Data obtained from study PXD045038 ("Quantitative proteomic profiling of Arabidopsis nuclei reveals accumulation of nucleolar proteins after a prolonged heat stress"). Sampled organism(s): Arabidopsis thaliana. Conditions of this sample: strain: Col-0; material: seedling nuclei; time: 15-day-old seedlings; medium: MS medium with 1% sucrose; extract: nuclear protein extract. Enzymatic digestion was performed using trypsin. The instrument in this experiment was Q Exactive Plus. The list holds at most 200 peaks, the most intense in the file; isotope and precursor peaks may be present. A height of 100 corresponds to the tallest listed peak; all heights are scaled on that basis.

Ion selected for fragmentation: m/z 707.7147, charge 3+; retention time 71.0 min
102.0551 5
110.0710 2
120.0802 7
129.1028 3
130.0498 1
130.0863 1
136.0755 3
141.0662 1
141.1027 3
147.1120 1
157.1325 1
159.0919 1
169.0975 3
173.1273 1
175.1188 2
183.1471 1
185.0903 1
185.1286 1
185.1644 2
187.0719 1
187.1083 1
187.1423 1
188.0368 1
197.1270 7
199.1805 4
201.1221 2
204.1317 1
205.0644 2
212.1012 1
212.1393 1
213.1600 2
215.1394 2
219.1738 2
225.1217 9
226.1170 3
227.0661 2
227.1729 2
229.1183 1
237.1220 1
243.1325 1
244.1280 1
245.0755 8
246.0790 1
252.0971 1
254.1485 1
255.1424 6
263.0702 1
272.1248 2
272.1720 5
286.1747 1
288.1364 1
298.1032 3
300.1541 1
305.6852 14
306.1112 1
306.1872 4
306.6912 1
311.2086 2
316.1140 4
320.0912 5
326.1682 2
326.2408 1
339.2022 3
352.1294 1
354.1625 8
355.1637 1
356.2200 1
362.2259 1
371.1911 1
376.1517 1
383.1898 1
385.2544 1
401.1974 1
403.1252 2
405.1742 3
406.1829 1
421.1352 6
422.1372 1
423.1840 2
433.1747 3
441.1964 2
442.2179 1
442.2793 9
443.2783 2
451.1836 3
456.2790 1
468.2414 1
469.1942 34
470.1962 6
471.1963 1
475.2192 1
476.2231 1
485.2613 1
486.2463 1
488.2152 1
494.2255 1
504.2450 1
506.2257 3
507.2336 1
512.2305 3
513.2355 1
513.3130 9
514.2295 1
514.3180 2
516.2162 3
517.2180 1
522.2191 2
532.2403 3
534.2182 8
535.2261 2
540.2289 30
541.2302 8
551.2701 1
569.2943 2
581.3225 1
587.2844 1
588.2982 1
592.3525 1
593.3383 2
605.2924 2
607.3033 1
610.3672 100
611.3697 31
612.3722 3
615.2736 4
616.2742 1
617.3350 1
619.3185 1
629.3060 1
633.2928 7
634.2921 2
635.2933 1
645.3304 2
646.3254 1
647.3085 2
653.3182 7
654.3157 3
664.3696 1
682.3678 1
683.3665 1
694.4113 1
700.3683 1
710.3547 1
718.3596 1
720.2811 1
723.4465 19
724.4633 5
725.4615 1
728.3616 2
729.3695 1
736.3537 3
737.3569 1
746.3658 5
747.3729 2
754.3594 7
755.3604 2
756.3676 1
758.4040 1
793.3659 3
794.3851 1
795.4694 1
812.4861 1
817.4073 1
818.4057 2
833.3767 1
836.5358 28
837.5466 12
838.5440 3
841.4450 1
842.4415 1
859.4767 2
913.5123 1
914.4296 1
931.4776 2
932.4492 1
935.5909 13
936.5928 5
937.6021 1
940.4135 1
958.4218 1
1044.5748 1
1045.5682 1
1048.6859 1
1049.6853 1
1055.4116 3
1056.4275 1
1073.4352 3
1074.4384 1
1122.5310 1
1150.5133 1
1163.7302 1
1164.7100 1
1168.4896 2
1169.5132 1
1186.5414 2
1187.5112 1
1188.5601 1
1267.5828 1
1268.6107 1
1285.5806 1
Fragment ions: 175.1188 -> y1 | 272.1720 -> y2 | 385.2544 -> y3 | 442.2793 -> y4 | 513.3130 -> y5 | 610.3672 -> y6 | 305.6852 -> y6++ | 723.4465 -> y7 | 362.2259 -> y7++ | 836.5358 -> y8 | 935.5909 -> y9 | 1048.6859 -> y10 | 1163.7302 -> y11 | 225.1217 -> b2 | 354.1625 -> b3 | 469.1942 -> b4 | 540.2289 -> b5 | 653.3182 -> b6 | 754.3594 -> b7 | 958.4218 -> b9 | 1073.4352 -> b10 | 1186.5414 -> b11 | 1285.5806 -> b12 | 255.1424 -> y2-NH3 | 593.3383 -> y6-NH3 | 451.1836 -> b4-H2O | 522.2191 -> b5-H2O | 736.3537 -> b7-H2O | 793.3659 -> b8-H2O | 940.4135 -> b9-H2O | 1122.5310 -> b11-CH4SO | 1169.5132 -> b11-NH3 | 1267.5828 -> b12-H2O | 197.1270 -> a2 | 326.1682 -> a3 | 441.1964 -> a4 | 512.2305 -> a5 | 141.1027 -> internal PA-CO | 157.1325 -> internal AL-CO | 169.0975 -> internal PA | 185.1286 -> internal AL | 185.1644 -> internal LV-CO | 187.0719 -> internal DA | 187.1423 -> internal LT-CO | 199.1805 -> internal II-CO | 201.1221 -> internal DL-CO | 205.0644 -> internal GM(+15.99) | 213.1600 -> internal LV | 215.1394 -> internal LT | 226.1170 -> internal PAG | 227.0661 -> internal ED-H2O | 227.1729 -> internal II | 229.1183 -> internal DL | 243.1325 -> internal LE | 245.0755 -> internal ED | 263.0702 -> internal M(+15.99)D | 286.1747 -> internal ALT | 298.1032 -> internal EDA-H2O | 300.1541 -> internal DAL | 306.1112 -> internal TGM(+15.99) | 316.1140 -> internal EDA | 320.0912 -> internal GM(+15.99)D | 326.2408 -> internal LVI | 339.2022 -> internal IPAG | 376.1517 -> internal M(+15.99)DL | 421.1352 -> internal TGM(+15.99)D | 433.1747 -> internal GM(+15.99)DL | 475.2192 -> internal M(+15.99)DLV | 102.0551 -> Imm-E | 246.0790 -> internal ED isotope | 306.1872 -> y6++ isotope | 306.6912 -> y6++ 2nd isotope | 355.1637 -> b3 isotope | 422.1372 -> internal TGM(+15.99)D isotope | 443.2783 -> y4 isotope | 470.1962 -> b4 isotope | 471.1963 -> b4 2nd isotope | 476.2231 -> internal M(+15.99)DLV isotope | 513.2355 -> a5 isotope | 514.3180 -> y5 isotope | 541.2302 -> b5 isotope | 611.3697 -> y6 isotope | 612.3722 -> y6 2nd isotope | 654.3157 -> b6 isotope | 737.3569 -> b7-H2O isotope | 755.3604 -> b7 isotope | 756.3676 -> b7 2nd isotope | 837.5466 -> y8 isotope | 838.5440 -> y8 2nd isotope | 936.5928 -> y9 isotope | 937.6021 -> y9 2nd isotope | 1049.6853 -> y10 isotope | 1074.4384 -> b10 isotope
Call: (-17.03)-QLEDALTGM(+15.99)DLVIIPAGIPR, probability 99%
Mods: cyclisation to pyroglutamate on the N-terminus and oxidation on M9; Precursor error: +1.7 ppm; Share of listed intensity explained: 78%; Backbone bonds with an ion: 17 of 19; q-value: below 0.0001; Order not shown by the fragments: Q1-L2, G8-M9